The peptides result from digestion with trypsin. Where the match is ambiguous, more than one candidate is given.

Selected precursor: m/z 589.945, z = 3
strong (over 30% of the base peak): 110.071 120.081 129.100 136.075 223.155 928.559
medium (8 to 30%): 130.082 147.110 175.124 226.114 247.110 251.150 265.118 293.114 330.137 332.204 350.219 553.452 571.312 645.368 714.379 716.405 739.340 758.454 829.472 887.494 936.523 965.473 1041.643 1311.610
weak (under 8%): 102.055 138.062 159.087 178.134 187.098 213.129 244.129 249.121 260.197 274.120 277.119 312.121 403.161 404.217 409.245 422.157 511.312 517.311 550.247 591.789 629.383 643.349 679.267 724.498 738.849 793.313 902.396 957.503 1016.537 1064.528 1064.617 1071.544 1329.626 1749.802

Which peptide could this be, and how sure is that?
QYFEENKDASFYVK
Estimated confidence: 99%
Also possible: none

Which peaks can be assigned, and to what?
102.06	Imm-E
120.08	Imm-F
129.10	y1-H2O
136.08	Imm-Y
147.11	y1
274.12	b2-H2O
409.25	y3
591.79	y10-H2O²⁺
643.35	y5
679.27	b5-H2O
714.38	y6
738.85	y12²⁺
793.31	b6-H2O
957.50	y8
1071.54	y9
1311.61	y11-H2O
1329.63	y11
Probable second peptide in the scan: YEELQITAGR, charge 2, m/z 590.30; its peaks: b2 293.11, b3 422.16, y5 517.31, y6 645.37, y7 758.45, y8 887.49, y9 1016.54